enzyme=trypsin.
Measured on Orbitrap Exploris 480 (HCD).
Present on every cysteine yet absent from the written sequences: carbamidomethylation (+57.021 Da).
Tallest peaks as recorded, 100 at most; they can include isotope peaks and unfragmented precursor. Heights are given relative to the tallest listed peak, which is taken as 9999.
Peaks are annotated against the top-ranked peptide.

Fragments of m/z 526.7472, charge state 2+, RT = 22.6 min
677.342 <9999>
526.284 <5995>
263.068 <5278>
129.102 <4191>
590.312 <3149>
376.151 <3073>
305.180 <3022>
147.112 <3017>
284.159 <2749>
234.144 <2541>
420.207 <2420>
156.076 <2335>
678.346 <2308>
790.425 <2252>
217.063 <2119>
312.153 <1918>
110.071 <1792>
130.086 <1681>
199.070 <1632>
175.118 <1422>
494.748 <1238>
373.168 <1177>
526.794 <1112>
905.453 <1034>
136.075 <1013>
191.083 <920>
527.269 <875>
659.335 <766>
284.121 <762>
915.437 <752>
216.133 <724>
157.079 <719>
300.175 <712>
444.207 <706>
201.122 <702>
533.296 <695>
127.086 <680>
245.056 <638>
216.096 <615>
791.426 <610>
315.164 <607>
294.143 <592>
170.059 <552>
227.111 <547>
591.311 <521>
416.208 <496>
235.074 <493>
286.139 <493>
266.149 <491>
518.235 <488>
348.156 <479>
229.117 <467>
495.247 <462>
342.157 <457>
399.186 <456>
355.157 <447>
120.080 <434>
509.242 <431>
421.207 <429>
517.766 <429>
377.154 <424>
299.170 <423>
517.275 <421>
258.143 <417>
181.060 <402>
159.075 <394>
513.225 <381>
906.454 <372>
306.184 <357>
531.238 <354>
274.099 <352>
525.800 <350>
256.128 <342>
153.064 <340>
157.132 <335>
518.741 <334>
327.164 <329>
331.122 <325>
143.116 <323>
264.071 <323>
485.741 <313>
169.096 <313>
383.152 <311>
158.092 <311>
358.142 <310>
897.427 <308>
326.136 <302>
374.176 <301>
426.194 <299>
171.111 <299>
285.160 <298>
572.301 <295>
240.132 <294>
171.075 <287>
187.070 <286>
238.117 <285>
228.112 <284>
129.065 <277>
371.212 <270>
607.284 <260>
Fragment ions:
- y1 +K, 147.11
- y2 +S, 234.14
- y3 +A, 305.18
- y4 +D, 420.21
- y5 +I, 533.30
- y6 +G, 590.31
- y7 +S, 677.34
- y8 +I, 790.43
- y9 +D, 905.45
- b2 +M(ox)D, 263.07
- b3 +I, 376.15
- y1-H2O, 129.10
- y1-NH3, 130.09
- y2-H2O, 216.13
- y5-H2O²⁺, 258.14
- y6-H2O, 572.30
- y7-H2O, 659.34
- b2-CH4SO, 199.07
- b2-H2O, 245.06
- b3-CH4SO, 312.15
- b3-H2O, 358.14
- b4-CH4SO, 399.19
- a2, 235.07
- a3, 348.16
- prec-CH4SO²⁺, 494.75
- prec-NH3²⁺, 518.24
- int. GI-CO, 143.12
- int. AS, 159.08
- int. GI, 171.11
- int. DA, 187.07
- int. IS, 201.12
- int. DI, 229.12
- int. DAS, 274.10
- int. GID, 286.14
- int. DISG, 373.17
- b2 iso1, 264.07
- y3 iso1, 306.18
- b3 iso1, 377.15
- y4 iso1, 421.21
- prec-CH4SO²⁺ iso1, 495.25
- prec-NH3²⁺ iso1, 518.74
- y6 iso1, 591.31
- y7 iso1, 678.35
- y8 iso1, 791.43
- y9 iso1, 906.45
Putative IDs:
1. M(ox)DISGIDASK [firm]
Modified residues: oxidation on M1 | Calculated monoisotopic mass: 1051.4856 Da | Matched intensity: 61% | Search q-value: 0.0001 | Neutral mass: 1051.480 Da